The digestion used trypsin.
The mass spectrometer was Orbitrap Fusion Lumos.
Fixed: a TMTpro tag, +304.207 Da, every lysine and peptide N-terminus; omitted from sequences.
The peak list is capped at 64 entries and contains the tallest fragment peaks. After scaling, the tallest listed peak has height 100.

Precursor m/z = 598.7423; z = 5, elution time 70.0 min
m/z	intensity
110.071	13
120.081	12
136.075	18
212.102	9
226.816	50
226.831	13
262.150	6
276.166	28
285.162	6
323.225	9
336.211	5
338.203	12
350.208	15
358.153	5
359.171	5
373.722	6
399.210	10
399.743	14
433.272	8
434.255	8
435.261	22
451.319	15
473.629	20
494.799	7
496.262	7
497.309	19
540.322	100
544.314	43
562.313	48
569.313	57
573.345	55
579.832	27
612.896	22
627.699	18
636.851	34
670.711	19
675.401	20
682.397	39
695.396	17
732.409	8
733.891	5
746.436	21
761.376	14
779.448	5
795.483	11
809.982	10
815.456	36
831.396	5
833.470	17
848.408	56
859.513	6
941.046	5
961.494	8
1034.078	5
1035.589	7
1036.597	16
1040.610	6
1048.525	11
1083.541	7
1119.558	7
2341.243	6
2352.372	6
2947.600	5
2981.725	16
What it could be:
1. GKLFLGHGAEVYEGQIIGIHSR 0.99
Modified residues: only the fixed ones
Calculated monoisotopic mass: 2988.6795 Da
Error: -1.4 ppm
Cleavages seen: 13 of 21
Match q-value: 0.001
Observed mass: 2988.675 Da
Residues the ladder does not order: G1-G6, H7-G8, G18-I19, S21-R22
Peak identities:
540.322  b10+++
569.313  y5
573.345  b11+++
682.397  y6
612.896  b6++
473.629  b8+++
497.309  b9+++
670.711  b13+++
627.699  b12+++
136.075  imm Y
110.071  imm H
120.081  imm F
795.483  y7
809.982  b10++
399.210  y3
732.409  b15+++
262.150  y2
859.513  b11++
285.162  y5++
1034.078  b14++
941.046  b12++
Probable second peptide in the scan: QELASISQELDTR/3 at m/z 598.66, with y2 276.166, b2 562.313, b3 675.401, b4 746.436, y6 761.376, b5 833.470, y7 848.408, y8 961.494, y9 1048.525, y10 1119.558